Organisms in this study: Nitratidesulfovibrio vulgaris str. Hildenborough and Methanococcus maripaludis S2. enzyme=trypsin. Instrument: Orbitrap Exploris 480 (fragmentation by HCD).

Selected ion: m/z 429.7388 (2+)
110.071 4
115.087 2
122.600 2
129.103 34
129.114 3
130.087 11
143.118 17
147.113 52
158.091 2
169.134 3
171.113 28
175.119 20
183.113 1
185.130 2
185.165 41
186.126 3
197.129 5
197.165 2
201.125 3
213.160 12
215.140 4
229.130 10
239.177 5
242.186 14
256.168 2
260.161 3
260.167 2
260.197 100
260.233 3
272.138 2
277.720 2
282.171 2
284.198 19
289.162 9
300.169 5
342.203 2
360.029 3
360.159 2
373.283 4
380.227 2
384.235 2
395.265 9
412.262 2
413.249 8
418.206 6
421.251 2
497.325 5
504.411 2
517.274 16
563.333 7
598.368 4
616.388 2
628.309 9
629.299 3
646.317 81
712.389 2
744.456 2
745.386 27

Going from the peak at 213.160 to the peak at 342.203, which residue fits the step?
Measured gap 129.043 versus residue mass 129.043: a match to glutamate (E).

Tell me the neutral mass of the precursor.
First m/z − 1.00728, then × 2: 857.463 Da.

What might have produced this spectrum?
{"IVEVENR": "secure, 99%"}

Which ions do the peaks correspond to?
129.114 imm. R; 158.091 y1-NH3; 175.119 y1; 185.165 a2; 213.160 b2; 272.138 y2-NH3; 289.162 y2; 342.203 b3; 418.206 y3; 517.274 y4; 628.309 y5-H2O; 646.317 y5; 745.386 y6

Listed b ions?
b2 and b3.